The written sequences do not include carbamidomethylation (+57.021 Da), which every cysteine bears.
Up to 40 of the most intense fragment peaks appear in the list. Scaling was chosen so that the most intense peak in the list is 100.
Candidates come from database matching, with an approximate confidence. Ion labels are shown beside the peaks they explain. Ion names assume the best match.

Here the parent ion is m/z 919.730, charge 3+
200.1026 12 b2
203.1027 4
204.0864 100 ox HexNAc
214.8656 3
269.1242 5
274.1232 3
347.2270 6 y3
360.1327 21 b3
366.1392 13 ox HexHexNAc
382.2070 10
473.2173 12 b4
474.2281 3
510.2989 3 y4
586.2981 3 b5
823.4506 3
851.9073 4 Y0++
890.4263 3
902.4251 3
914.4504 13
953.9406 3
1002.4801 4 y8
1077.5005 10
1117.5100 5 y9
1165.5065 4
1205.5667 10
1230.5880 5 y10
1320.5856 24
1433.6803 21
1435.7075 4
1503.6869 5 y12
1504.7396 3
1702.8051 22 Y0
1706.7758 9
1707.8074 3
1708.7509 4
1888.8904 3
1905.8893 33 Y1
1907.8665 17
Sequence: AQCIIDQYSN(HexNAc2Hex4)YTVK
How sure: 90%
Other contenders: -
Mods: an N-glycan of composition HexNAc2Hex4 on N10
Chemical formula: C114H181N21O55S
Share of listed intensity explained: 60%
Bond coverage: 7 of 13
Protein's organism: Nasonia vitripennis

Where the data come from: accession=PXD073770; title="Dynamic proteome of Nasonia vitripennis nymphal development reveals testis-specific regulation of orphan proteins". organism=Nasonia vitripennis. Peptides were produced with trypsin as the protease. Recorded on Q Exactive HF.